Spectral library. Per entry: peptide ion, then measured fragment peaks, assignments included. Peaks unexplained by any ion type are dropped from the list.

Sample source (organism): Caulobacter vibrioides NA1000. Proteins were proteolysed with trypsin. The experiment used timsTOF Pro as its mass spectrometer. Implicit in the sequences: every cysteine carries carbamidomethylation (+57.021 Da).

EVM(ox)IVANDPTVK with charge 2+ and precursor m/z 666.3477
261.124	14	int M(ox)I
358.140	80	b3-H2O
360.195	12	int VM(ox)I
376.153	27	b3
444.283	18	y4
471.229	8	b4-H2O
489.235	16	b4
543.779	6	y10-NH3^2
552.293	44	y10^2
560.314	23	a5
570.297	18	b5-H2O
588.302	18	b5
659.355	6	b6
744.385	85	y7
843.454	100	y8
956.539	22	y9
Assignment confidence: confident

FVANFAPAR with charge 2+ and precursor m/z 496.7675
247.140	3	b2
329.667	5	y6-NH3^2
343.210	13	y3
414.246	24	y4
561.317	26	y5
675.355	20	y6
746.396	100	y7
Assignment confidence: confident

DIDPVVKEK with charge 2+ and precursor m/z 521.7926
201.120	5	a2
229.120	4	b2
312.156	2	int DPV
326.136	3	b3-H2O
341.707	2	y6-NH3^2
344.147	8	b3
398.735	2	y7-H2O^2
399.219	2	y7-NH3^2
404.249	18	y3
411.223	5	int DPVV
455.765	1	y8-NH3^2
503.317	11	y4
602.383	16	y5
681.428	2	y6-H2O
699.440	100	y6
796.450	2	y7-H2O
814.466	63	y7
1042.577	22	p
Assignment confidence: confident